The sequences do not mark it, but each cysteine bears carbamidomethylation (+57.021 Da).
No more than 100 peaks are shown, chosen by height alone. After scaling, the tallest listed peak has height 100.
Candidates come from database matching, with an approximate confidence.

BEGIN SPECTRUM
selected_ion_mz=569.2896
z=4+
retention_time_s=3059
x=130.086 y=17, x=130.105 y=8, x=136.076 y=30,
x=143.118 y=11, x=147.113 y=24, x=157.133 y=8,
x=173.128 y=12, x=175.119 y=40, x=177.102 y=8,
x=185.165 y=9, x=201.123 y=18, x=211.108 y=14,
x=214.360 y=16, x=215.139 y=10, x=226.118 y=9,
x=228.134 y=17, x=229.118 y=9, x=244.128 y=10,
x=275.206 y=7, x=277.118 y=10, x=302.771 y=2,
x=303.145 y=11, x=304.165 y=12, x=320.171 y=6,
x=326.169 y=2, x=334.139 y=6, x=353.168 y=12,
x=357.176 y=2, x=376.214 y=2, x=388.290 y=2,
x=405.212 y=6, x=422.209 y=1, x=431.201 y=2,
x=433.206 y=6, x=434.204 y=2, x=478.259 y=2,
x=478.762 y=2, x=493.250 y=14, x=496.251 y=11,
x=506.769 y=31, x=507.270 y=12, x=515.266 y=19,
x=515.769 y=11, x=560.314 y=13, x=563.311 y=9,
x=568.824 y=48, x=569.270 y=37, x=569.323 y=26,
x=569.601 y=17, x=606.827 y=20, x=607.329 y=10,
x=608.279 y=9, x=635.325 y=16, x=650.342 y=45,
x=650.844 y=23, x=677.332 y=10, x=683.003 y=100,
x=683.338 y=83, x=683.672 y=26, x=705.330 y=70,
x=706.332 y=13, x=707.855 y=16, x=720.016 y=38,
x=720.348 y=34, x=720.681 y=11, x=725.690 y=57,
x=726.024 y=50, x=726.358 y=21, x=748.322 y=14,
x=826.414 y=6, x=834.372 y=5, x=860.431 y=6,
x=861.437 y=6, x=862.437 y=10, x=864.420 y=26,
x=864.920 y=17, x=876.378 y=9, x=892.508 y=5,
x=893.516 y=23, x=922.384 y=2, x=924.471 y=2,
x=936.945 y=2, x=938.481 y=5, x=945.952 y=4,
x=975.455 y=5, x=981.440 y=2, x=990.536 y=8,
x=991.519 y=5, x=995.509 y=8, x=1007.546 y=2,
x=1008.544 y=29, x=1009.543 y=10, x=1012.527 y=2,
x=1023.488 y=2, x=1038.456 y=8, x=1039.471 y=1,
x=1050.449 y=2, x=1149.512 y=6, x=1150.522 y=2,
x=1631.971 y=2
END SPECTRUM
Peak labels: {"175.119": "y(1) +R", "376.214": "y(6)²⁺", "478.259": "y(8)²⁺ +GF", "1012.527": "y(9) +G", "506.769": "y(9)²⁺", "563.311": "y(10)²⁺ +L", "606.827": "y(11)²⁺ +S", "650.342": "y(12)²⁺ +S", "707.855": "y(13)²⁺ +D", "864.420": "y(16)²⁺ +PSE", "683.003": "y(18)³⁺ +YR", "725.690": "y(19)³⁺ +Q", "228.134": "b(2) +VQ", "860.431": "b(7)", "975.455": "b(8) +D", "1149.512": "b(10) +SS", "635.325": "y(5)-NH3", "938.481": "y(8)-NH3", "995.509": "y(9)-NH3", "211.108": "b(2)-NH3", "173.128": "SL-CO internal", "201.123": "SL internal", "304.165": "GFV internal", "320.171": "YR internal", "136.076": "Y immonium", "478.762": "y(8)²⁺ 13C", "507.270": "y(9)²⁺ 13C", "607.329": "y(11)²⁺ 13C", "650.844": "y(12)²⁺ 13C", "683.338": "y(18)³⁺ 13C", "683.672": "y(18)³⁺ 13C2", "726.024": "y(19)³⁺ 13C", "726.358": "y(19)³⁺ 13C2", "864.920": "y(16)²⁺ 13C", "1150.522": "b(10) 13C"}
Sequences that fit:
* VQYRPSEDSSLGGFVGYTRR	99%
Mods: none; Elemental formula: C99H152N30O32; Neutral mass: 2273.129 Da; Residues the ladder does not order: Y3-R4, P5-E7, G13-F14, V15-R19

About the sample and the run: The protein sample was treated with trypsin for digestion. What were the spectra measured on? Q Exactive.